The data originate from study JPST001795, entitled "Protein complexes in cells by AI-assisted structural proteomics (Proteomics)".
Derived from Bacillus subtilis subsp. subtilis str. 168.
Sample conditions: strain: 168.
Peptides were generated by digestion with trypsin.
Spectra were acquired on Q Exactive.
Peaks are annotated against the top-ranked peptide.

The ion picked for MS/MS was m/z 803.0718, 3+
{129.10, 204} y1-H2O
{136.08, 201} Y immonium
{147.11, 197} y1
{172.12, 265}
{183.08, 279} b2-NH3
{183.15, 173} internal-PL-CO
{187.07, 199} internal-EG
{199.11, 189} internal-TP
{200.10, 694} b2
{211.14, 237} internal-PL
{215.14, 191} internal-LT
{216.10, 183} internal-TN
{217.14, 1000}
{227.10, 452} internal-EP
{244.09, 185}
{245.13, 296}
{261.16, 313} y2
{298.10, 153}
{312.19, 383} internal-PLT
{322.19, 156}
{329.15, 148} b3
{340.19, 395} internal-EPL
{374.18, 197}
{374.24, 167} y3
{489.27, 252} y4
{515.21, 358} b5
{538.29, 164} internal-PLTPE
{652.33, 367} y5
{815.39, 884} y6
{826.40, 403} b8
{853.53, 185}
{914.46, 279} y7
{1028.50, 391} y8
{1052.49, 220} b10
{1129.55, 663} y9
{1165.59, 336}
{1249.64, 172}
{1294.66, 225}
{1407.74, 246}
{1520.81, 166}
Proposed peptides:
  AQEGEPLTPELLTNVYYDLNK (confidence 0.99)
Elemental formula: C108H167N25O37
Calculated monoisotopic mass: 2406.1955 Da
Precursor error: -0.8 ppm
Intensity explained: 71%
Backbone bonds with an ion: 14 of 20
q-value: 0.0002
From protein: Oligopeptidase PepF (pepF, O31605)
Residues: 540-560
Measured neutral mass: 2406.194 Da